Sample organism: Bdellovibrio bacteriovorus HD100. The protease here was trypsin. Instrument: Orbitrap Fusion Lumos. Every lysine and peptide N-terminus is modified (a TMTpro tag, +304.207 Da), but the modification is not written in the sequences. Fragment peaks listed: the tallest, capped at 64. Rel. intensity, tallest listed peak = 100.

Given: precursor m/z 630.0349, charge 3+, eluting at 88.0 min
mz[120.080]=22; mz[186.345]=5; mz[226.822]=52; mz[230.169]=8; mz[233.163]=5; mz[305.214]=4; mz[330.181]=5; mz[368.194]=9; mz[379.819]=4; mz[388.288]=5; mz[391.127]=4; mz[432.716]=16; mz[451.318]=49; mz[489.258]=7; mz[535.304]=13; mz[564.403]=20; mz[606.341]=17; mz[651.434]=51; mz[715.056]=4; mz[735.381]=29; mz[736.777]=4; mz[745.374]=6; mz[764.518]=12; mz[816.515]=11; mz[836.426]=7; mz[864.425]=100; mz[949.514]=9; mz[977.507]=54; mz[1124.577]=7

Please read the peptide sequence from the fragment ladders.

With m/z 630.0349 and charge 3+, the precursor has a neutral mass of 1887.083 Da.

The y series is read from the C-terminus and starts from water plus a proton (19.018):
y1 451.318: +432.300 = K(+304.21)
y2 564.403: +113.085 = L/I
y3 651.434: +87.031 = S
y4 764.518: +113.084 = L/I
Beyond the last y ion, up to the whole peptide (MH+): 1123.57 = residues not identified by this step

b ladder, starting at 1.007 for a proton, read from the N-terminus:
b2 535.304: +534.297 = a gap that fits E + T, or M + V, after taking off the terminal +304.21 (order open)
b3 606.341: +71.037 = A
b4 735.381: +129.040 = E
b5 864.425: +129.044 = E
b6 977.507: +113.082 = L/I
b7 1124.577: +147.070 = F

These steps get as far as [534.297]AEELFLSLK, leaving the gaps open. L stands for leucine or isoleucine, which have the same mass.

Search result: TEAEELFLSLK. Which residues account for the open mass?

The gap of 534.297 is [TMTpro]-TE, calculated 534.297.
Total: 1887.085 Da calculated, 1887.083 Da from the precursor.

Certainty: secure
Labelled peaks: {"120.080": "immonium F", "305.214": "intact tag", "451.318": "y1", "535.304": "b2", "564.403": "y2", "606.341": "b3", "651.434": "y3", "735.381": "b4", "764.518": "y4", "836.426": "a5", "864.425": "b5", "949.514": "a6", "977.507": "b6", "1124.577": "b7"}